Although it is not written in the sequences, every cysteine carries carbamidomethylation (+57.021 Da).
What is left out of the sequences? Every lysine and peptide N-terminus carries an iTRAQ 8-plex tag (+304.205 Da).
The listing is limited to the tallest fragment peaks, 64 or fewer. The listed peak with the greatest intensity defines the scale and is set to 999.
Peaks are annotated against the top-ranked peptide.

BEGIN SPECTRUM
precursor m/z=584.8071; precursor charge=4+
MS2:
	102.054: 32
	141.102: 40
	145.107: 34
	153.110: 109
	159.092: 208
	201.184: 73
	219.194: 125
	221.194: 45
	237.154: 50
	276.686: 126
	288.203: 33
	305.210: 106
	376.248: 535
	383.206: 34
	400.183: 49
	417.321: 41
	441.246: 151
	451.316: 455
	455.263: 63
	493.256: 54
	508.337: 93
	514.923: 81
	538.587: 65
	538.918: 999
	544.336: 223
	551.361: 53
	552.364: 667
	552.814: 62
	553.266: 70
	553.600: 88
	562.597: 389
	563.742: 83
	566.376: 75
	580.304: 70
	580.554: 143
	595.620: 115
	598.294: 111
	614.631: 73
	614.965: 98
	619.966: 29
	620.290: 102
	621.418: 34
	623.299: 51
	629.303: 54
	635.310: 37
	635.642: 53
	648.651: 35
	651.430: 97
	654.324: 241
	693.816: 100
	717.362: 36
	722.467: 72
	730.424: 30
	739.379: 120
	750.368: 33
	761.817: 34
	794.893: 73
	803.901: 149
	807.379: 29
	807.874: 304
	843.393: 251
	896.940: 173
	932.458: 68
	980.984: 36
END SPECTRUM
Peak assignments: y1 at 451.32 | y2 at 552.36 | y2(2+) at 276.69 | y3 at 651.43 | y4 at 722.47 | y10(2+) at 739.38 | y11(2+) at 803.90 | y12(2+) at 896.94 | y13(2+) at 932.46 | y14(2+) at 980.98 | b1 at 376.25 | b3 at 544.34 | b4 at 730.42 | y11-H2O(2+) at 794.89 | prec-H2O(4+) at 580.30 | prec-NH3(4+) at 580.55 | imm(E) at 102.05 | imm(W) at 159.09 | intact tag at 305.21
Leading candidate: APAWENDLFLDAVTK + a calcium ion in place of two protons (+37.947 Da) (site open)
P(correct): 0.90
Species: Phaeodactylum tricornutum | Precursor neutral mass: 2335.199 Da

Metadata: Sample organism: Phaeodactylum tricornutum. Proteins were digested with trypsin. The instrument in this experiment was LTQ Orbitrap Velos.